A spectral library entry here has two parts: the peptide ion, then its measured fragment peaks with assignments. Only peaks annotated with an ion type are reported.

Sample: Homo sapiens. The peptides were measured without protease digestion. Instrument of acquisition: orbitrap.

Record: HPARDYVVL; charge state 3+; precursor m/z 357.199
86.097;999 "Imm-L/I"
110.072;695 "Imm-H"
132.102;416 "y1"
136.077;80 "Imm-Y"
235.119;47 "b2"
280.140;20 "b5-H2O^2+"
289.147;216 "b5^2+"
361.673;41 "b6-H2O^2+"
411.210;16 "b7-H2O^2+"
440.228;22 "PARD internal"
577.288;20 "b5"
702.358;233 "PARDYV internal"
712.349;60 "a6"
740.347;854 "b6"
811.428;671 "a7"
839.416;652 "b7"
Confidence: 99%

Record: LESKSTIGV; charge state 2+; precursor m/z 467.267
72.082;247 "Imm-V"
74.061;19 "Imm-T"
84.045;27 "Imm-E-H2O"
84.081;200 "Imm-K-NH3"
86.097;999 "Imm-L/I"
102.056;63 "Imm-E"
118.087;217 "y1"
143.118;15 "IG-CO internal"
157.098;49 "y2-H2O"
171.113;26 "IG internal"
175.108;388 "y2"
215.140;470 "a2"
216.135;55 "SK internal"
243.135;217 "b2"
288.191;26 "y3"
359.193;14 "STIG internal"
404.214;28 "SKST internal"
430.268;17 "a4"
440.253;15 "b4-H2O"
458.260;34 "b4"
604.366;20 "y6"
618.348;24 "a6"
628.333;83 "b6-H2O"
646.340;97 "b6"
691.400;371 "y7"
741.412;35 "b7-H2O"
759.427;39 "b7"
802.424;41 "y8-H2O"
820.447;100 "y8"
933.523;91 "parent"
Confidence: 99%

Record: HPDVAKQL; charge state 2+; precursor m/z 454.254
70.066;126 "Imm-P"
72.082;75 "Imm-V"
84.045;112 "Imm-Q-NH3"
84.082;170 "Imm-K-NH3"
86.097;190 "Imm-L/I"
101.072;253 "Imm-Q"
110.072;999 "Imm-H"
132.102;55 "y1"
200.139;64 "AK internal"
213.088;89 "PD internal"
235.119;300 "b2"
242.151;199 "y2-H2O"
243.134;175 "y2-NH3"
260.161;76 "y2"
312.157;104 "PDV internal"
332.136;135 "b3-H2O"
350.147;21 "b3"
377.211;21 "y7-NH3^2+"
383.194;130 "PDVA internal"
388.256;51 "y3"
431.206;26 "b4-H2O"
449.217;56 "b4"
492.257;25 "a5"
502.244;110 "b5-H2O"
511.291;97 "PDVAK internal"
520.253;177 "b5"
558.361;26 "y5"
630.338;233 "b6-H2O"
639.347;73 "PDVAKQ internal"
648.347;168 "b6"
673.392;47 "y6"
753.420;43 "y7-NH3"
758.396;316 "b7-H2O"
770.444;288 "y7"
776.408;166 "b7"
Confidence: 99%

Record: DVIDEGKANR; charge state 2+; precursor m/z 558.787
84.082;18 "Imm-K-NH3"
86.097;369 "Imm-L/I"
112.088;23 "Imm-R-NH3"
175.120;89 "y1"
186.124;18 "GK internal"
187.108;473 "a2"
201.123;31 "ID-CO internal"
215.103;356 "b2"
229.118;57 "ID internal"
245.078;15 "DE internal"
289.162;25 "y2"
328.188;38 "b3"
358.163;16 "IDE internal"
360.199;90 "y3"
442.735;15 "y8-H2O^2+"
443.217;50 "b4"
488.293;39 "y4"
528.293;23 "y5-NH3"
545.317;312 "y5"
656.349;119 "y6-H2O"
674.359;374 "y6"
771.373;36 "y7-H2O"
772.362;51 "y7-NH3"
789.385;999 "y7"
884.466;13 "y8-H2O"
885.439;19 "y8-NH3"
902.470;961 "y8"
1001.541;69 "y9"
Confidence: 99%

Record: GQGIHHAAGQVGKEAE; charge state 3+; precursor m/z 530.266
148.061;381 "y1"
169.061;496 "b2-NH3"
201.088;156 "y2-H2O"
219.098;179 "y2"
243.110;189 "b3"
308.172;208 "GIH internal"
386.205;205 "GKEA internal"
386.696;190 "b8^2+"
445.234;149 "GIHH internal"
476.232;175 "y4"
533.258;826 "y5"
632.326;567 "y6"
772.389;272 "b8"
817.408;269 "y8"
829.402;417 "b9"
888.445;194 "y9"
940.441;138 "b10-NH3"
957.464;674 "b10"
959.482;287 "y10"
1056.545;150 "b11"
1096.544;427 "y11"
1233.601;389 "y12"
1385.682;260 "y14-H2O"
1403.701;999 "y14"
Confidence: 99%

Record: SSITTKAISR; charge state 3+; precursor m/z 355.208
74.060;103 "Imm-T"
84.082;94 "Imm-K-NH3"
86.097;533 "Imm-L/I"
147.077;301 "a2"
173.129;247 "SI-CO internal"
175.072;135 "b2"
175.107;32 "TT-CO internal"
175.122;82 "y1"
183.114;36 "SI-H2O internal"
185.092;53 "TT-H2O internal"
187.145;62 "IT-CO internal"
197.128;41 "IT-H2O internal"
201.123;100 "SI internal"
203.103;50 "TT internal"
212.140;34 "TK-H2O internal"
215.140;45 "IT internal"
230.150;68 "TK internal"
245.124;32 "y2-NH3"
262.151;82 "y2"
270.144;29 "b3-H2O"
279.173;45 "y5-NH3^2+"
287.687;123 "y5^2+"
329.204;34 "y6-H2O^2+"
375.235;172 "y3"
402.233;25 "TTKA internal"
446.273;519 "y4"
479.786;37 "y9-H2O^2+"
574.368;310 "y5"
675.415;467 "y6"
758.447;90 "y7-H2O"
776.466;999 "y7"
871.533;52 "y8-H2O"
889.544;283 "y8"
976.581;191 "y9"
Confidence: 99%